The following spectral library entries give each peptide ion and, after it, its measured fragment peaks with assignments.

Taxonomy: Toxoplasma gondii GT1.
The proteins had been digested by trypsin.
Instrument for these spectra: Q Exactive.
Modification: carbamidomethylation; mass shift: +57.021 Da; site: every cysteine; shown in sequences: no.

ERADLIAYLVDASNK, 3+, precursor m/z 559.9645
119.049	4	?
120.081	9	?
129.102	30	y1-18
130.086	4	y1-17
136.075	87	immonium Y
147.112	6	y1
159.077	3	internal AS
175.119	4	?
185.164	10	internal LV-28
187.070	4	internal AD
199.179	6	?
202.081	4	internal SN
207.112	7	internal AY-28
208.976	10	?
209.002	14	?
213.159	4	internal LV
215.103	6	internal VD
226.119	9	?
233.164	4	?
235.107	6	internal AY
244.129	7	y2-17
249.159	16	internal YL-28
261.155	18	y2
276.169	9	?
277.153	7	internal YL
286.141	6	internal VDA
304.291	4	?
313.150	5	?
319.164	17	?
328.187	3	internal LVD
331.160	4	y3-17
335.696	3	?
348.187	22	y3
371.213	3	?
384.184	3	?
419.224	31	y4
472.214	37	b4
517.229	3	y5-17
534.250	54	y5
557.301	4	a5
567.283	3	b5-18
585.190	3	?
585.297	69	b5
616.294	3	y6-17
633.318	83	y6
633.437	3	?
656.328	9	?
670.387	7	a6
698.381	46	b6
716.424	7	?
741.420	19	a7
746.402	35	y7
769.418	100	b7
815.492	14	?
819.399	4	?
858.417	4	?
892.386	3	?
904.486	20	a8
909.463	19	y8
932.481	57	b8
962.542	5	?
980.501	12	y9
1017.571	5	a9
1045.565	10	b9
Match probability: 0.99

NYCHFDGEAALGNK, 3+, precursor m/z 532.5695
110.072	39	immonium H
120.081	68	immonium F
129.102	100	y1-18
130.087	18	y1-17
133.043	16	immonium C(cam)
136.076	81	immonium Y
143.118	9	?
147.113	30	y1
157.133	14	internal AL-28
159.077	9	internal GE-28
167.093	29	?
169.134	12	?
173.092	9	?
173.129	15	?
175.119	33	?
177.102	9	?
183.113	9	?
185.128	9	internal AL
186.124	14	?
187.071	12	internal GE
187.108	31	?
187.144	13	?
197.129	26	?
201.124	16	?
204.135	11	?
208.891	13	?
208.916	13	?
215.139	14	?
226.119	14	?
233.093	15	?
244.129	9	y2-17
250.119	48	a2
261.156	19	y2
272.171	13	?
275.081	13	?
280.177	14	?
283.140	16	?
298.098	18	internal CH
312.182	16	?
318.178	62	y3
431.261	63	y4
443.173	28	?
483.215	10	?
488.196	36	?
498.245	35	?
502.299	55	y5
557.307	13	?
573.337	46	y6
579.781	11	y11^2+
583.225	19	b10^2+
601.238	23	?
608.266	9	?
619.300	12	?
645.311	27	?
659.798	13	y12^2+
699.359	9	?
746.362	14	?
756.418	18	?
759.400	16	y8
833.387	9	?
836.372	10	?
874.423	18	y9
1021.493	19	y10
1023.342	9	?
Match probability: 0.99

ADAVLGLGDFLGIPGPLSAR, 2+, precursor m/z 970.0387
136.076	3	?
143.118	4	internal AV-28
159.092	3	?
171.112	3	internal AV
175.118	5	y1
187.071	3	b2
258.108	18	b3
284.196	3	internal AVL
286.139	6	internal DAV
300.154	2	?
304.266	6	?
311.171	4	?
312.153	2	?
324.190	3	?
326.169	3	?
329.181	9	a4
333.187	2	y3
341.216	3	internal AVLG
357.177	15	b4
358.173	2	?
371.191	4	?
425.237	5	?
438.234	4	?
442.267	3	a5
452.247	3	b5-18
456.244	7	?
470.258	6	b5
482.259	4	?
499.288	4	a6
500.283	3	?
510.258	3	?
527.284	8	b6
538.326	2	?
541.298	3	?
595.344	3	?
603.309	2	?
629.322	2	?
640.370	2	b7
680.374	8	y7-17
697.398	100	b8
718.968	2	?
755.402	2	?
798.400	2	?
810.475	6	y8
812.408	2	b9
867.505	34	y9
935.402	3	?
941.477	3	b10-18
942.458	2	?
960.451	2	?
980.593	15	y10
1054.553	3	b11-18
1096.429	4	?
1127.662	14	y11
1129.625	3	?
1139.556	2	?
1150.638	4	?
1224.623	2	?
1242.672	8	b13
1268.571	2	?
1299.704	36	y13
1412.799	9	y14
1469.817	26	y15
1582.887	10	y16
Match probability: 0.99

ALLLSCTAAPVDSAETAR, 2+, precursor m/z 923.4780
129.102	6	?
136.076	4	?
147.113	3	?
157.134	6	a2
167.093	3	?
175.119	7	y1
177.102	7	?
185.128	22	b2
199.180	5	internal LL-28
209.990	3	?
210.014	6	?
227.176	5	internal LL
244.165	4	?
253.191	6	?
254.150	3	?
272.163	3	?
298.213	34	b3
347.204	5	y3
366.204	7	?
367.234	4	?
383.302	3	a4
385.247	5	?
397.090	10	?
402.144	4	?
409.089	11	?
411.295	6	b4
414.182	3	?
419.202	3	?
454.110	51	?
456.107	6	?
473.181	3	?
498.330	4	b5
499.132	20	?
559.253	4	?
586.264	5	?
604.277	5	?
619.288	3	?
628.308	3	?
634.315	24	y6
657.308	3	?
699.346	4	?
717.356	4	?
749.336	6	y7
788.402	3	?
848.410	3	y8
880.480	3	?
901.470	3	?
915.408	5	?
928.439	4	y9-17
945.463	100	y9
1016.501	44	y10
1018.541	4	?
1019.112	4	?
1087.537	33	y11
1116.478	4	?
1188.587	27	y12
1239.593	3	?
1347.642	7	?
1348.622	24	y13
1376.754	5	?
1418.650	2	?
1429.628	3	?
1435.648	35	y14
1548.738	8	y15
Match probability: 0.99

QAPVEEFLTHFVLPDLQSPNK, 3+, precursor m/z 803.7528
169.133	25	internal PV-28
172.108	27	a2
175.119	9	?
182.092	18	b2-18
197.128	11	internal PV
200.103	17	b2
212.103	10	internal PN
256.128	13	?
261.156	8	y2
280.129	9	b3-17
289.154	22	?
309.180	9	?
326.170	18	internal PVE
335.159	10	?
358.209	34	y3
445.243	21	y4
449.734	12	y8^2+
455.214	12	internal PVEE
477.237	16	?
532.289	10	?
550.772	13	?
567.782	12	b10-18^2+
586.305	8	?
590.305	12	?
598.328	9	?
602.281	8	internal PVEEF
641.318	11	b11-18^2+
686.383	26	y6
687.377	9	?
690.850	8	b12-18^2+
691.348	9	b12-17^2+
737.380	15	?
798.405	9	?
801.405	8	y7
808.409	24	?
878.453	9	?
879.445	30	?
898.460	100	y8
953.470	15	?
992.530	24	?
993.518	10	?
994.502	10	?
997.493	12	b9-18
998.509	11	y17-18^2+
1003.492	9	?
1007.512	11	y17^2+
1011.544	41	y9
1057.042	9	y18^2+
1063.557	13	?
1100.528	10	?
1101.545	9	?
1105.575	32	y19^2+
1110.613	30	y10
1119.591	11	?
1150.599	24	?
1199.602	15	?
1221.646	18	?
1255.711	19	?
1256.693	9	?
1257.681	23	y11
1312.698	14	?
1381.670	8	b12-17
1394.748	13	y12
1495.771	8	y13
Match probability: 0.99